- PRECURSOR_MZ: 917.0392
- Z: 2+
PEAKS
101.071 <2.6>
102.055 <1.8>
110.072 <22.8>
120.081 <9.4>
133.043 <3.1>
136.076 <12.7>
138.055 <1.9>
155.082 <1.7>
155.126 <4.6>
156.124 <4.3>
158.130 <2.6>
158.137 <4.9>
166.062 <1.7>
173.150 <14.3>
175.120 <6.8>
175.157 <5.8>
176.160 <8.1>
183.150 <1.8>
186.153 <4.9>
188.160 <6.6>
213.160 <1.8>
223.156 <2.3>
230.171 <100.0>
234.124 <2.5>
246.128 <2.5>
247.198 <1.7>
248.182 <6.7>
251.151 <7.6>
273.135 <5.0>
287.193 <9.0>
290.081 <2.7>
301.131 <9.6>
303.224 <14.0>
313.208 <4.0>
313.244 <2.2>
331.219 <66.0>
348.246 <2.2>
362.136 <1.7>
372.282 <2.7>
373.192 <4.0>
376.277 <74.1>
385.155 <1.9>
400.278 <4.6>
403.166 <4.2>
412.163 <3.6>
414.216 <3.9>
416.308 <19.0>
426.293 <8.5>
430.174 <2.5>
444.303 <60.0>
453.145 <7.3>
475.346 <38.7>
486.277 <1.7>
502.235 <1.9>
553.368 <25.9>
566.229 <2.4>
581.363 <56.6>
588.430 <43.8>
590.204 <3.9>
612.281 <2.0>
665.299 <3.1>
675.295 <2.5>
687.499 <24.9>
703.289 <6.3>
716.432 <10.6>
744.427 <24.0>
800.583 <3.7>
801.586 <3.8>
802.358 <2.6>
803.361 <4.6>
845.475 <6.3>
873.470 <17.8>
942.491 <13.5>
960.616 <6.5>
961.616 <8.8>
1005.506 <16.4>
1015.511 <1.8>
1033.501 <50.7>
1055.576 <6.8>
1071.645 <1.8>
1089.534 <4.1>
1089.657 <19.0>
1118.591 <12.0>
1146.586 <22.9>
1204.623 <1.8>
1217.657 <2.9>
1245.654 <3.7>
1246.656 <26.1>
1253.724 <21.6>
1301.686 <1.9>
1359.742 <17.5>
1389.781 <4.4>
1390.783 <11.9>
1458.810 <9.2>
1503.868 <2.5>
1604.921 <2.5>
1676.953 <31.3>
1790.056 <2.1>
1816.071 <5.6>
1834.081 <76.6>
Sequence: [TMT6plex]-TLHYEC[Carbamidomethyl]IVLVK[TMT6plex]
How sure: 0.99
Mass error: +0.1 ppm | Bonds covered: 10 of 10 | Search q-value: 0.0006 | Protein: ADP-sugar pyrophosphatase (NUDT5, Q9UKK9) | Taxon: Homo sapiens | Precursor neutral mass: 1832.064 Da
Ions assigned: 102.055 (imm E), 110.072 (imm H), 133.043 (imm C(cam)), 136.076 (imm Y), 213.160 (internal IV), 223.156 (internal LH-CO), 230.171 (tag ion), 251.151 (internal LH), 273.135 (internal HY-CO), 290.081 (internal EC[Carbamidomethyl]), 301.131 (internal HY), 303.224 (a(1)), 331.219 (b(1)), 373.192 (internal C[Carbamidomethyl]IV), 376.277 (y(1)), 385.155 (internal EC[Carbamidomethyl]I-H2O), 403.166 (internal EC[Carbamidomethyl]I), 412.163 (internal HYE-H2O), 414.216 (internal LHY), 416.308 (a(2)), 426.293 (b(2)-H2O), 430.174 (internal HYE), 444.303 (b(2)), 453.145 (internal YEC[Carbamidomethyl]), 475.346 (y(2)), 486.277 (internal C[Carbamidomethyl]IVL), 502.235 (internal EC[Carbamidomethyl]IV), 553.368 (a(3)), 566.229 (internal YEC[Carbamidomethyl]I), 581.363 (b(3)), 588.430 (y(3)), 590.204 (internal HYEC[Carbamidomethyl]), 687.499 (y(4)), 716.432 (a(4)), 744.427 (b(4)), 800.583 (y(5)), 801.586 (y(5) isotope), 845.475 (a(5)), 873.470 (b(5)), 960.616 (y(6)), 1005.506 (a(6)), 1033.501 (b(6)), 1071.645 (y(7)-H2O), 1089.657 (y(7)), 1118.591 (a(7)), 1146.586 (b(7)), 1217.657 (a(8)), 1245.654 (b(8)), 1389.781 (y(9))

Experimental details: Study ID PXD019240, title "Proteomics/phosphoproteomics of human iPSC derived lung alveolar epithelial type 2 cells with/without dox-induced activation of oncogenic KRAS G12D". Organism(s): Homo sapiens. The sample: strain: iPSC line with NKX2-1 GFP and SFTPC tdTomato reporters; material: iPSC-derived alveolar epithelial type 2 cells; genotype: doxycycline-inducible KRAS G12D in AAVS1; extract: whole proteome; tmt mix: doxycycline vs vehicle. Digest: trypsin. Analysis was carried out on Q Exactive HF-X. Fragment m/z values are singly charged equivalents where a charge could be assigned, and as recorded otherwise.